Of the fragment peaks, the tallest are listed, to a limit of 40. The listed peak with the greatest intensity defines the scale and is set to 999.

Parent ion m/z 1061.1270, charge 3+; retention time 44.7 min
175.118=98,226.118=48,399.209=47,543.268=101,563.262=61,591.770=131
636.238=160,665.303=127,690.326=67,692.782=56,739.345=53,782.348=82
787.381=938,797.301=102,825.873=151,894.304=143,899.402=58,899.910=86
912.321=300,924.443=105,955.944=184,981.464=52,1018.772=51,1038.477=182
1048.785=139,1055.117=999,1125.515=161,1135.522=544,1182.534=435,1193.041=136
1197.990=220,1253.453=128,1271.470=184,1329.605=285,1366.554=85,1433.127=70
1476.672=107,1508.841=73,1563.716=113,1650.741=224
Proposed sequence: EGMGGGGGGHDPFDIFSSFFGSGGHPFGSHSR
Match confidence: near certain, 99%
Elemental formula: C140H189N41O44S; Monoisotopic mass: 3180.3533 Da; Matched intensity: 94%; Taxon: Arabidopsis thaliana; Residues the ladder does not order: E1-H10, P12-D14, G28-S29, H30-S31
Peak annotations:
175.118 → y1
399.209 → y3
543.268 → y5
690.326 → y6
787.381 → y7
924.443 → y8
981.464 → y9
1038.477 → y10
1125.515 → y11
563.262 → y11(2+)
1182.534 → y12
591.770 → y12(2+)
1329.605 → y13
665.303 → y13(2+)
1476.672 → y14
1563.716 → y15
782.348 → y15(2+)
1650.741 → y16
825.873 → y16(2+)
899.402 → y17(2+)
955.944 → y18(2+)
1135.522 → y21(2+)
1193.041 → y22(2+)
797.301 → b10
912.321 → b11
1271.470 → b14
636.238 → b14(2+)
692.782 → b15(2+)
1197.990 → b25(2+)
894.304 → b11-H2O
1253.453 → b14-H2O
1366.554 → b15-H2O
1055.117 → prec-H2O(3+)
899.910 → y17(2+) 13C

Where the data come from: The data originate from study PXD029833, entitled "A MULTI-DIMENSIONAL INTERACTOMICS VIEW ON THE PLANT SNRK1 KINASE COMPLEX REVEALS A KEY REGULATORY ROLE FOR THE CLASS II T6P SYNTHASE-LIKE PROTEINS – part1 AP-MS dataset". The sample comes from Arabidopsis thaliana. Digestion: trypsin.